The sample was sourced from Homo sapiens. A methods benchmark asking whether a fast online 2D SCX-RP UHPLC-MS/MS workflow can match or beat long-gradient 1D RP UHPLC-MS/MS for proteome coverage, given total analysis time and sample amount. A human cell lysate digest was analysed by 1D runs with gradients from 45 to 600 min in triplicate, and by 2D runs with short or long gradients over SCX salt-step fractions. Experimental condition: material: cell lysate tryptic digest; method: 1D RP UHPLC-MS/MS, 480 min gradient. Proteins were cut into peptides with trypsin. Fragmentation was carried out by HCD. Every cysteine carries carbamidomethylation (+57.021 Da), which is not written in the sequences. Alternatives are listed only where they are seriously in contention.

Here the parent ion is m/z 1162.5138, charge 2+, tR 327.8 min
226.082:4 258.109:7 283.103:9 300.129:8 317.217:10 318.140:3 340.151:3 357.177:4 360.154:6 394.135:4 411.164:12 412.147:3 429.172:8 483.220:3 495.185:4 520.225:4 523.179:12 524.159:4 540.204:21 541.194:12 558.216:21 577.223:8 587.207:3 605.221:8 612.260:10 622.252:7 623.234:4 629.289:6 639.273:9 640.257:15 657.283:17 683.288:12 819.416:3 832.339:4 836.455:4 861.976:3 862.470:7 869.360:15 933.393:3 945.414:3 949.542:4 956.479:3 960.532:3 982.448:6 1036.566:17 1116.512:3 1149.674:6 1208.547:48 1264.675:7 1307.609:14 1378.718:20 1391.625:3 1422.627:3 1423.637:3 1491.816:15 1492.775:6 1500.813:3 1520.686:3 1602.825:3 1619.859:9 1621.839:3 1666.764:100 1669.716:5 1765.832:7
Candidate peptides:
- EGNQEVPFDVPELWYEDEK with an M+1 precursor 90%
Modifications: none | Molecular formula: C105H147N23O37 | Theoretical neutral mass: 2322.0328 Da | Intensity explained: 61% | Bonds covered: 9 of 18 | Protein match: Leucine-rich PPR motif-containing protein, mitochondrial (LRPPRC, P42704) | Species: Homo sapiens | Observed mass: 2323.013 Da (M+1 peak)
Peak identities:
258.11,QE internal
283.10,b3-H2O
300.13,GNQ internal
357.18,QEV internal
360.15,PFD internal
411.16,b4-H2O
412.15,b4-NH3
429.17,b4
520.23,y4
540.20,b5-H2O
541.19,b5-NH3
558.22,b5
629.29,a6
639.27,b6-H2O
640.26,b6-NH3
657.28,b6
683.29,y5
869.36,y6
982.45,y7
1208.55,y9
1307.61,y10
1666.76,y13
1765.83,y14